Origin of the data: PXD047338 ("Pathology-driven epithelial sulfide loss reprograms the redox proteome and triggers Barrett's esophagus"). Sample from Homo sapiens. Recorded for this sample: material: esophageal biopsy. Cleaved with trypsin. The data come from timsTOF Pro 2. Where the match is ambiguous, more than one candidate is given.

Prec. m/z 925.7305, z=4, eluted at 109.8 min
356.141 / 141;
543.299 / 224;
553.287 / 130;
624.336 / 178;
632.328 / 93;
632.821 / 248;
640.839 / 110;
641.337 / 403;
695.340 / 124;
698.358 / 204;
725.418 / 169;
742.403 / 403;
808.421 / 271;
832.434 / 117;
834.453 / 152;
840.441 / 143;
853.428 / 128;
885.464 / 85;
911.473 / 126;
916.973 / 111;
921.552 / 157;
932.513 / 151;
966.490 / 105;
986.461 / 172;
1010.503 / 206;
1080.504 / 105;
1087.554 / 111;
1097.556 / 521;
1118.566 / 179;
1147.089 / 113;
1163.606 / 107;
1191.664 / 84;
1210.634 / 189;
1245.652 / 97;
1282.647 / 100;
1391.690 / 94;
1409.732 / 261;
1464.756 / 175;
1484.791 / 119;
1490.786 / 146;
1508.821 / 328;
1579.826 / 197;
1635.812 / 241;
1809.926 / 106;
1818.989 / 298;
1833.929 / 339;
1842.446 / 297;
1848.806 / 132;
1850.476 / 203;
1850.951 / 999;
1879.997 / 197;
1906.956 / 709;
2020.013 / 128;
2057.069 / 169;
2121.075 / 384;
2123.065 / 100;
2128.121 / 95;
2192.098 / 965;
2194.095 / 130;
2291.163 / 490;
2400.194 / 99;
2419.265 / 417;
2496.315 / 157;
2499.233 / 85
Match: QSKPVTTPEEIAQVATISANGDKEIGNIISDAM(+15.99)KK (90%)
Mods: oxidation on M33 | Matched intensity: 54% | From protein: 60 kDa heat shock protein, mitochondrial (HSPD1, P10809) | Residues the ladder does not order: Q1-T7, P8-E9, S18-G21, D22-E24, I25-I28, S30-K35
Fragment annotation: y6 (695.340); y7 (808.421); y18 (1906.956); y19 (2020.013); y19 2+ (1010.503); y20 (2121.075); y21 (2192.098); y22 (2291.163); y23 (2419.265); y24 2+ (1245.652); y26 3+ (911.473); b7 (742.403); b10 (1097.556); b11 (1210.634); b12 2+ (641.337); b13 (1409.732); b14 (1508.821); b15 (1579.826); b21 (2123.065); b24 3+ (832.434); y21-CH4SO (2128.121); y21-H2O 2+ (1087.554); b6-NH3 (624.336); b10-NH3 (1080.504); b12-H2O 2+ (632.328); b12-NH3 2+ (632.821); b13-H2O (1391.690); b14-H2O (1490.786)